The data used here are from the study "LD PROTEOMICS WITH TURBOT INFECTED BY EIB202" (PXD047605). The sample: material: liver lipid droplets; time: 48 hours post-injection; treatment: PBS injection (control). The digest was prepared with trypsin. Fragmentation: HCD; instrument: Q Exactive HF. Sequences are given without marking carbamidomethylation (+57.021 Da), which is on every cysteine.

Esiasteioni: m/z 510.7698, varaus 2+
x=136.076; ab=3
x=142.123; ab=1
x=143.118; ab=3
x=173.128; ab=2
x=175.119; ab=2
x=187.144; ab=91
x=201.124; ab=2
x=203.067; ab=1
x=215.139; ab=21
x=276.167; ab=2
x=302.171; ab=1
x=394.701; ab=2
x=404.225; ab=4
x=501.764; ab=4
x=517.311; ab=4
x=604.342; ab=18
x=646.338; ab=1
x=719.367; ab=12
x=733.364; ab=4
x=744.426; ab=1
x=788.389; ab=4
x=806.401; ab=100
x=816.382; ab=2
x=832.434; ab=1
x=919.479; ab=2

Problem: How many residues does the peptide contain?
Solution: Peptide length = 9 residues.

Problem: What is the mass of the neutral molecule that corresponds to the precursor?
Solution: 1019.525 Da, i.e. (m/z − 1.00728) × 2.

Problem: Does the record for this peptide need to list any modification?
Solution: No, none.

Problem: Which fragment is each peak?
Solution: 173.128 -> internal LS-CO; 175.119 -> y1+; 187.144 -> a2+; 201.124 -> internal LS; 203.067 -> internal SD; 215.139 -> b2+; 276.167 -> y2+; 302.171 -> b3+; 394.701 -> y7-H2O++; 404.225 -> y3+; 501.764 -> parent-H2O++; 517.311 -> y4+; 604.342 -> y5+; 719.367 -> y6+; 788.389 -> y7-H2O+; 806.401 -> y7+; 919.479 -> y8+

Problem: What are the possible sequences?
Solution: TLSDSLQTR
Assignment confidence: firm

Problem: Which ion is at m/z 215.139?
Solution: The peak at m/z 215.139 is b2+: the first 2 residues (TL), charge 1+.

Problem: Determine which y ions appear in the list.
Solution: y1, y2, y3, y4, y5, y6, y7 and y8.

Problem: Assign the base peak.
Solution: Peak m/z 806.401 -> y7+: the last 7 residues (SDSLQTR), charge 1+.

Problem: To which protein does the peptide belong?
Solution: Putative C-type lectin domain family 4 member M-like (SMAX5B_000443, A0A2U9CJC1), residues 157 to 165 (shared; other genes: 2).